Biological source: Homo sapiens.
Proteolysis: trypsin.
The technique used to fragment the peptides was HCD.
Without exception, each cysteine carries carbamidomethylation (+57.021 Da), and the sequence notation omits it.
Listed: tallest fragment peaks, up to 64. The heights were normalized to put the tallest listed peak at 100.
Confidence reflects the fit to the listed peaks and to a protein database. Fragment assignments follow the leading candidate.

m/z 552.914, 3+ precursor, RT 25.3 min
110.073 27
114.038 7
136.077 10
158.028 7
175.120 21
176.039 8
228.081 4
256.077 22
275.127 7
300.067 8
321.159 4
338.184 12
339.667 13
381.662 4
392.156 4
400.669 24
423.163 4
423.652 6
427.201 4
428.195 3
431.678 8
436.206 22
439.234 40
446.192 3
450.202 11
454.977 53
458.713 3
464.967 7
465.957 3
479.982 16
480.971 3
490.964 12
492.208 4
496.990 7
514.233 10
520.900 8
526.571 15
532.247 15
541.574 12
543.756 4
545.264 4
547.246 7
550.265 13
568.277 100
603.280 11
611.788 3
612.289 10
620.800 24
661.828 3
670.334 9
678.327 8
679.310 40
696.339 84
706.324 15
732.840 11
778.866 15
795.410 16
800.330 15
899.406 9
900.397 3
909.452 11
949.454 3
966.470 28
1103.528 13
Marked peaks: 175.120 -> y1 | 338.184 -> y2 | 439.234 -> y3 | 568.277 -> y4 | 696.339 -> y5 | 795.410 -> y6 | 909.452 -> y7 | 966.470 -> y8 | 1103.528 -> y9 | 620.800 -> y10(2+) | 670.334 -> y11(2+) | 431.678 -> b7(2+) | 321.159 -> y2-NH3 | 550.265 -> y4-H2O | 678.327 -> y5-H2O | 679.310 -> y5-NH3 | 339.667 -> y5-H2O(2+) | 949.454 -> y8-NH3 | 543.756 -> y9-NH3(2+) | 611.788 -> y10-H2O(2+) | 612.289 -> y10-NH3(2+) | 661.828 -> y11-NH3(2+) | 423.163 -> b7-NH3(2+) | 547.246 -> precursor-NH3(3+) | 275.127 -> int HH | 446.192 -> int HHGN | 110.073 -> Imm-H | 136.077 -> Imm-Y
Shortlist:
- (carb)-CNVHHGNVQETYR [0.90]
Calculated mass: 1655.7223 Da
Species: Homo sapiens
Precursor neutral mass: 1655.720 Da